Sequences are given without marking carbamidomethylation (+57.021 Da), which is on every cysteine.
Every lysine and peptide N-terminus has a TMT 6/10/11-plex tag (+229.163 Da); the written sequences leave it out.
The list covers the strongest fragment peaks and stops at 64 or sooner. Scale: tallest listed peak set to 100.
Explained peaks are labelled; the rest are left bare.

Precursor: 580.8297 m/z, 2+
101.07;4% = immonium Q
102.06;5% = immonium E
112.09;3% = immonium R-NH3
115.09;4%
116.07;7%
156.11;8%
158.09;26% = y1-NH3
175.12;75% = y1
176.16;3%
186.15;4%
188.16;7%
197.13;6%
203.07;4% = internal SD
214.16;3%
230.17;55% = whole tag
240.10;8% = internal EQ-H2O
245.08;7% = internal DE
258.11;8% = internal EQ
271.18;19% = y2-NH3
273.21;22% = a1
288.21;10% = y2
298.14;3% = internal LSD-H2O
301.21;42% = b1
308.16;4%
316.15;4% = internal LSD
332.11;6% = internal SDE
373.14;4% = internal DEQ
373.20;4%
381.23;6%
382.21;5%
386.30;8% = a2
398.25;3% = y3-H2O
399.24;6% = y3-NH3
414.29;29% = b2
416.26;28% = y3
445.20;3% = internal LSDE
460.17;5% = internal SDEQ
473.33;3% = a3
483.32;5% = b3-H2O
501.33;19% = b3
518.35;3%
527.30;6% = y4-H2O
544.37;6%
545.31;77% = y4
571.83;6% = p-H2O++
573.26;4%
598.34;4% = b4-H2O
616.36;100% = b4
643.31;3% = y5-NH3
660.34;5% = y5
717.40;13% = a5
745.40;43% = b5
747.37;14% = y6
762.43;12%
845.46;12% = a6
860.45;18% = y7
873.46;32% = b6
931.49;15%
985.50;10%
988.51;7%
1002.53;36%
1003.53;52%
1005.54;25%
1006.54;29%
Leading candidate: ALSDEQLR
Conf.: near certain
Calculated mass: 1159.6400 Da
Precursor mass error: +4.2 ppm
Share of listed intensity explained: 74%
Protein: Protein translocase subunit SecA (secA, Q24MT3)
Species: Desulfitobacterium hafniense
Observed mass: 1159.645 Da

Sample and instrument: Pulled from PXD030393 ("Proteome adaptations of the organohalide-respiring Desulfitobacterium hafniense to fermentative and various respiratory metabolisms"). In terms of species, the sample is from Desulfitobacterium hafniense DCB-2. Sample details: strain: DCB-2; material: cells; extract: OFF-Gel peptide fraction; fraction: 01. Protease: trypsin. The measurements used Orbitrap Fusion Lumos as the mass spectrometer and HCD for fragmentation.